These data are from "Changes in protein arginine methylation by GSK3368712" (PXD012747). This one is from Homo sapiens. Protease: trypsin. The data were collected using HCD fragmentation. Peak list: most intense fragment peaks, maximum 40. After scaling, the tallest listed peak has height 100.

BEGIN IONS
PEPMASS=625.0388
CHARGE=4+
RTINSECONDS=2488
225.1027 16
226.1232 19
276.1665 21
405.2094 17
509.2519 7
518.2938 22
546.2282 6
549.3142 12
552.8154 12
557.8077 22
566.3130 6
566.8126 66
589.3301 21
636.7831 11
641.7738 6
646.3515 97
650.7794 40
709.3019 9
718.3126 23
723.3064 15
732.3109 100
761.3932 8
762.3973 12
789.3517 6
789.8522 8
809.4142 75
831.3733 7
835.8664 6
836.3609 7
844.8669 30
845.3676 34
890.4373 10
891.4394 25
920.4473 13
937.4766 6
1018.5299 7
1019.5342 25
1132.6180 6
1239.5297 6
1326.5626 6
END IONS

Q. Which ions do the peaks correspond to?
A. {"y2 +TR": 276.1665, "y3 +E": 405.2094, "y4 +L": 518.2938, "y5 +A": 589.3301, "y6 +G": 646.3515, "y7 +Y": 809.4142, "y8 +Q": 937.4766, "b5": 546.2282, "b11²⁺": 650.7794, "b12²⁺ +Y": 732.3109, "b14²⁺ +PQ": 844.8669, "y8-NH3": 920.4473, "y9-NH3²⁺": 509.2519, "b11-H2O²⁺": 641.7738, "b12-H2O²⁺": 723.3064, "b14-H2O²⁺": 835.8664, "b14-NH3²⁺": 836.3609, "b14²⁺ iso1": 845.3676}

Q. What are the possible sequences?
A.
1. HSAYSYC(cam)GR(me)GFYPQYGALETR: 99%

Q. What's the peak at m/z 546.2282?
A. m/z 546.2282 is labelled b5, which refers to the first 5 residues (HSAYS), charge 1+.

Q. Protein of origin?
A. KN motif and ankyrin repeat domain-containing protein 2 (KANK2, Q63ZY3), residues 97 to 117.